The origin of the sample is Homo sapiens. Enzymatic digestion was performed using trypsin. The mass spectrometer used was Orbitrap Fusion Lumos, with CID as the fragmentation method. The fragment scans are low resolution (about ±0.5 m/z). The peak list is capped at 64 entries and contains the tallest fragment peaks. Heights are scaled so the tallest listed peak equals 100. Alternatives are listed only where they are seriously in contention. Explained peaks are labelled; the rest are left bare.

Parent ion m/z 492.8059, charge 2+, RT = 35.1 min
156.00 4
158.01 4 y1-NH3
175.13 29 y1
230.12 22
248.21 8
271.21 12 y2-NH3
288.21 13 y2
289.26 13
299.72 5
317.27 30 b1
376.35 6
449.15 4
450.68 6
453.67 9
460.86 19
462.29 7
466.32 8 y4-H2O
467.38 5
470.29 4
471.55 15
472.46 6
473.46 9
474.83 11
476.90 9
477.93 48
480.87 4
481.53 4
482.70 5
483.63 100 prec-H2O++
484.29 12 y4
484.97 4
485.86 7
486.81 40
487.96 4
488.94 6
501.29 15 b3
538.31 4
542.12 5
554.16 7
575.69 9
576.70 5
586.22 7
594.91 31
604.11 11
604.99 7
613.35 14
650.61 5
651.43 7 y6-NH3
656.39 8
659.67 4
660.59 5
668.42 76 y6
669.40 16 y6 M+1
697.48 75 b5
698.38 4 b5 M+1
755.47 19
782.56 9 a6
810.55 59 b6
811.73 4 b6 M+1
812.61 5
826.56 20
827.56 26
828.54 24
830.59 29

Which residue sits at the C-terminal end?
Arginine, i.e. R.

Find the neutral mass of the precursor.
By the relation M = (m/z − 1.00728) × 2, M is 983.597 Da.

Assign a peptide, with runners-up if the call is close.
[TMT6plex]-SPSPVLR
Probability: 90%
Competing matches: -

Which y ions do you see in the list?
y1, y2, y4 and y6.

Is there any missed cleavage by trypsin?
No missed cleavages.

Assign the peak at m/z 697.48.
m/z 697.48 is labelled b5, which refers to the first 5 residues (SPSPV), charge 1+.